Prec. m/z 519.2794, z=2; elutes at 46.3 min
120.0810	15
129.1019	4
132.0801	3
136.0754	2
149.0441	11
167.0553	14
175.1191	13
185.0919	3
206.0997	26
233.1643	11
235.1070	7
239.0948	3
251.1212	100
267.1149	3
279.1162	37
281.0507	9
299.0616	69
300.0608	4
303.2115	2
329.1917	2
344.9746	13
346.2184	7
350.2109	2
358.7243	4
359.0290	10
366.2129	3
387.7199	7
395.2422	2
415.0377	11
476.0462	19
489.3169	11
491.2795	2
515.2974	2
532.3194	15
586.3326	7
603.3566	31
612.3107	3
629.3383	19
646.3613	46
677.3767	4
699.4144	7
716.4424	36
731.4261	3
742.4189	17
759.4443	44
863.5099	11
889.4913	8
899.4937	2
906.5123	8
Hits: {"MFINSVK[Carbamyl]R": "90%"}
Mods: carbamylation on K7
Monoisotopic mass: 1036.5488 Da
Mass error: -4.4 ppm
Matched intensity: 48%
Bonds covered: 6 of 7
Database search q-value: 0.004
Measured neutral mass: 1036.544 Da
Fragment ions: 175.12 = y1 | 346.22 = y2 | 532.32 = y4 | 646.36 = y5 | 759.44 = y6 | 906.51 = y7 | 279.12 = b2 | 329.19 = y2-NH3 | 515.30 = y4-NH3 | 629.34 = y5-NH3 | 742.42 = y6-NH3 | 889.49 = y7-NH3 | 251.12 = a2 | 120.08 = Imm-F

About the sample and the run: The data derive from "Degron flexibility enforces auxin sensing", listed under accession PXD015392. The sample material stems from Arabidopsis thaliana. The peptides come from proteins digested with trypsin. MS/MS acquired on Q Exactive Plus.